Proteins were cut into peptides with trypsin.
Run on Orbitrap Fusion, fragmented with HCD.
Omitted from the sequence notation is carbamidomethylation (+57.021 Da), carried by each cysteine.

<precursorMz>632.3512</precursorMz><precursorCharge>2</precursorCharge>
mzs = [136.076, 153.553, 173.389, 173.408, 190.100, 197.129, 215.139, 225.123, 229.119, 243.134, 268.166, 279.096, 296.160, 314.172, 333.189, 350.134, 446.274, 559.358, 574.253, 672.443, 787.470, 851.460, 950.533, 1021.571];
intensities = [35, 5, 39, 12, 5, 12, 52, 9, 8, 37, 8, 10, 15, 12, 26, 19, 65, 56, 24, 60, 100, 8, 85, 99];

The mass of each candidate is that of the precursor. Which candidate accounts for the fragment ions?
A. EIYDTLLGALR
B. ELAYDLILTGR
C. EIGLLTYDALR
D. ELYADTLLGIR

ELAYDLILTGR, choice B.

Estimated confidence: 99%
Fragment matches: 787.470 y7, 1021.571 y9, 950.533 y8, 446.274 y4, 672.443 y6, 559.358 y5, 215.139 a2, 243.134 b2, 136.076 imm(Y), 333.189 y3, 574.253 b5-H2O, 350.134 AYD internal, 296.160 b3-H2O, 314.172 b3, 279.096 YD internal, 225.123 b2-H2O, 229.119 DL internal